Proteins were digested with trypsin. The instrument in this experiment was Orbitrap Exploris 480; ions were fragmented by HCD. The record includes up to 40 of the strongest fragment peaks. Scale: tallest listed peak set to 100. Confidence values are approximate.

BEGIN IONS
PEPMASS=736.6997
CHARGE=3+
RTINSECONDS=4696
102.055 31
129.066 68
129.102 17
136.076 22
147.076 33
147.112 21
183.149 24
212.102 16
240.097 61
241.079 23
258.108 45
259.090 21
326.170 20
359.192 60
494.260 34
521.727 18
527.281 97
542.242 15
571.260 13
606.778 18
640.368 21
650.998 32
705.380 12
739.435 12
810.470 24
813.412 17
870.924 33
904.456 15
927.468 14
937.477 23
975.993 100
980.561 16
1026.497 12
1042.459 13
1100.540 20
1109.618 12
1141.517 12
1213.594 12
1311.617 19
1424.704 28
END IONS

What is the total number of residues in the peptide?
Its length is 20 residues.

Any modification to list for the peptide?
No, none.

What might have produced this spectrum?
EQPLDTDYHEAVAVIPAPDK
ID confidence: very high, 99%
Close rivals: none

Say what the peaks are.
102.055 [a1], 129.102 [y1-H2O], 136.076 [Imm-Y], 147.112 [y1], 240.097 [b2-H2O], 241.079 [b2-NH3], 258.108 [b2], 326.170 [PLD internal], 359.192 [y3], 527.281 [y5], 542.242 [PLDTD internal], 640.368 [y6], 650.998 [y18+++], 705.380 [y13++], 739.435 [y7], 810.470 [y8], 813.412 [y15++], 870.924 [y16++], 927.468 [y17++], 975.993 [y18++], 1109.618 [y11]